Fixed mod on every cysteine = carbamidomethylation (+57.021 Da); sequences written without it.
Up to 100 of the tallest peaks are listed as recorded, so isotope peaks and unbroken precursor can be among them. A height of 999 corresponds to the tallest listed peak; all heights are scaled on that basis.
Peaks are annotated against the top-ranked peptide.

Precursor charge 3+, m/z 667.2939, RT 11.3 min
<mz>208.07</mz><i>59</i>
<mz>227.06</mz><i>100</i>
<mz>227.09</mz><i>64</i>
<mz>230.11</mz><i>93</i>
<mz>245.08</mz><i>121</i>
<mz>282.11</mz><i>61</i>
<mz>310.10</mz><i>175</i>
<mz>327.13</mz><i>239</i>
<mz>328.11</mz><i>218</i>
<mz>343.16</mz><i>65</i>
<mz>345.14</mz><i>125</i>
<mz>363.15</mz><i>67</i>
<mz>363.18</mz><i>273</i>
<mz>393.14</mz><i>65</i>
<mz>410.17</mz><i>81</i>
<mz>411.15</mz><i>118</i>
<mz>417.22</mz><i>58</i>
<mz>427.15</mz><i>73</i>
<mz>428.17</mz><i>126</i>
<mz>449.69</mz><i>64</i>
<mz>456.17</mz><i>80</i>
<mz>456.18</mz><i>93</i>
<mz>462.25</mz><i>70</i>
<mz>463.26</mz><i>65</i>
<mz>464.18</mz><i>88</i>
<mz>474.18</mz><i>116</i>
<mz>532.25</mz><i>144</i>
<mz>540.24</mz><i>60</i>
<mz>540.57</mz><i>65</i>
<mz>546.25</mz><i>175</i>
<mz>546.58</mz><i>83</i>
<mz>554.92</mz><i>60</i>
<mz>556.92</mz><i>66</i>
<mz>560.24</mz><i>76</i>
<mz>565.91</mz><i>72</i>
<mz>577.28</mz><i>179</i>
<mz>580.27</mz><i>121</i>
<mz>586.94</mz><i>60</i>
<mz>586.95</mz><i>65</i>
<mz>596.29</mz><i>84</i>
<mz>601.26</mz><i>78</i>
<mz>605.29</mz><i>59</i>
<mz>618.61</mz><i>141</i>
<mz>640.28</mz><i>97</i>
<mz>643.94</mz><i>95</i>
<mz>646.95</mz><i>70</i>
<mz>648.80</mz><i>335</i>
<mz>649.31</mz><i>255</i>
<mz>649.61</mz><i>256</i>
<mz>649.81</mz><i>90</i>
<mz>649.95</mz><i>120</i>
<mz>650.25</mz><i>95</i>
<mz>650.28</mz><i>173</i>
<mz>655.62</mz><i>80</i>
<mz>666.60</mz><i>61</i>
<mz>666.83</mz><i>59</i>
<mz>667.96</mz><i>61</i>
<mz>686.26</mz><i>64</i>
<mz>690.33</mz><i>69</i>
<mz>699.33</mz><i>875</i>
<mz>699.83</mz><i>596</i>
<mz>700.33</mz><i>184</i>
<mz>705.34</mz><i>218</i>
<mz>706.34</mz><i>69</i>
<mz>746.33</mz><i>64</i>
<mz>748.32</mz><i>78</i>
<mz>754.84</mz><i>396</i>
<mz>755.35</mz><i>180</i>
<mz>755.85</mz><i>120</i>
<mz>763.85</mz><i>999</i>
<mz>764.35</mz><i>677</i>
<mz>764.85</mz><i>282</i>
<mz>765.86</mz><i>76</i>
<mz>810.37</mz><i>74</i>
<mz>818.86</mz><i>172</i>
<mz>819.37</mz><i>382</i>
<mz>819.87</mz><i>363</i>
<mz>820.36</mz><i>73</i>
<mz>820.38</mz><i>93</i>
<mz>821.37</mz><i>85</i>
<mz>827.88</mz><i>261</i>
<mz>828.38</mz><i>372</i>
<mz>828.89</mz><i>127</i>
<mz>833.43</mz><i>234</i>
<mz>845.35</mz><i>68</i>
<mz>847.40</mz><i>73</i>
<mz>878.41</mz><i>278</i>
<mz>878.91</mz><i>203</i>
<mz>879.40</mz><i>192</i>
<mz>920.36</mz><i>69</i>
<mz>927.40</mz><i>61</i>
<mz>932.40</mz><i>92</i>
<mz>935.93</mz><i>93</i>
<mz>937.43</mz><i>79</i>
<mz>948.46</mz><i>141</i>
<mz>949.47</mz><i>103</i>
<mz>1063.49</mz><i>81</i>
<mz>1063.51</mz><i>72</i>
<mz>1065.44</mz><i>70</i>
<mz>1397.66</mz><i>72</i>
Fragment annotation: 227.06 = b(2)-H2O; 230.11 = internal TQ; 245.08 = b(2); 327.13 = internal DTQ-H2O; 328.11 = b(3)-H2O; 345.14 = internal DTQ; 363.18 = y(3); 417.22 = y(7)²⁺; 456.17 = b(4)-H2O; 462.25 = y(4); 464.18 = internal SFND; 474.18 = b(4); 577.28 = y(5); 596.29 = y(10)-H2O²⁺; 605.29 = y(10)²⁺; 640.28 = y(11)-NH3²⁺; 648.80 = y(11)²⁺; 649.31 = y(11)²⁺+i; 649.81 = y(11)²⁺+2i; 686.26 = b(6)-H2O; 690.33 = y(12)-H2O²⁺; 699.33 = y(12)²⁺; 699.83 = y(12)²⁺+i; 700.33 = y(12)²⁺+2i; 705.34 = y(6); 706.34 = y(6)+i; 754.84 = y(13)-H2O²⁺; 755.35 = y(13)-H2O²⁺+i; 755.85 = y(13)-H2O²⁺+2i; 763.85 = y(13)²⁺; 764.35 = y(13)²⁺+i; 764.85 = y(13)²⁺+2i; 818.86 = y(14)-H2O²⁺; 819.37 = y(14)-NH3²⁺; 819.87 = y(14)-NH3²⁺+i; 827.88 = y(14)²⁺; 828.38 = y(14)²⁺+i; 828.89 = y(14)²⁺+2i; 833.43 = y(7); 878.41 = y(15)²⁺; 878.91 = y(15)²⁺+i; 879.40 = y(15)²⁺+2i; 920.36 = b(8)-H2O; 927.40 = b(16)²⁺; 935.93 = y(16)²⁺; 948.46 = y(8); 949.47 = y(8)+i; 1397.66 = y(12)
Call: EDTQETSFNDKQDVSEK - 99%
Mods: none | Cleavages seen: 14 of 16 | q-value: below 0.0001 | Source protein: Neutrophilic granule protein (Ngp, O08692) | Position in protein: 122-138 | Stretches of unproven order: F8-N9, S15-E16

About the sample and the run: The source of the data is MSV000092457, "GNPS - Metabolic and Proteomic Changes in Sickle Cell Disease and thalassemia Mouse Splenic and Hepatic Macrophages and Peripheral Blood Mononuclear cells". Sample organism: Mus musculus. Sample details: material: spleen macrophages; health: beta-thalassemia; genotype: Hbbth3/+ (heterozygous beta1/beta2 globin deletion). Digestion protease: trypsin. Instrument of acquisition: timsTOF Pro 2.